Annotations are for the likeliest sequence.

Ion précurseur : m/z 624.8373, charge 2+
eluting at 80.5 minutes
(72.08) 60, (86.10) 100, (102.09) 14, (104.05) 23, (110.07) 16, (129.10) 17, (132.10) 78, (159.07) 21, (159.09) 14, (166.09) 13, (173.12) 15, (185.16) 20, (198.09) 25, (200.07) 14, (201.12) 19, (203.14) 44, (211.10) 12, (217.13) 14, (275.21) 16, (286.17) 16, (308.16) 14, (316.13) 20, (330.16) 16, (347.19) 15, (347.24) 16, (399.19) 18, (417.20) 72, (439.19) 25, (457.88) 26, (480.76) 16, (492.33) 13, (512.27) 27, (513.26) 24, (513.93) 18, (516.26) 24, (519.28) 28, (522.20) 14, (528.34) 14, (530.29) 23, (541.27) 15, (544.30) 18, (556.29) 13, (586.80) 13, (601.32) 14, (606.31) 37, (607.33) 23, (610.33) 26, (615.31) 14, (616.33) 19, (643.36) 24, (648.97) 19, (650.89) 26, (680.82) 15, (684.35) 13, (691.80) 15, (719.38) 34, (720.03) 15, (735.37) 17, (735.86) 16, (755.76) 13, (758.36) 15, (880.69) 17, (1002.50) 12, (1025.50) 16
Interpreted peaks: 132.10 y(1), 203.14 y(2), 347.19 y(4), 519.28 y(6), 606.31 y(7), 719.38 y(8), 201.12 b(2), 417.20 b(4), 530.29 b(5), 643.36 b(6), 399.19 b(4)-H2O, 512.27 b(5)-H2O, 173.12 a(2), 616.33 prec-NH3++, 330.16 internal IDT, 86.10 immonium L/I
Top candidate: SIDTILSTAGSAL (prob. 99%)
Monoisotopic mass: 1247.6609 Da; Mass error: -0.7 ppm; Share of listed intensity explained: 40%; Observed mass: 1247.660 Da

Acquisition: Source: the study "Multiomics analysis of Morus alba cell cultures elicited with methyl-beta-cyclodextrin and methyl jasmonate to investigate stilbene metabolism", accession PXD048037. This sample is of Morus alba origin. Sample details: material: suspension culture cells; extract: total protein, phenol extraction, tryptic digest; time: 72 h. Cleaved with trypsin. How were the spectra acquired? On 6550 iFunnel Q-TOF LC/MS, using CID.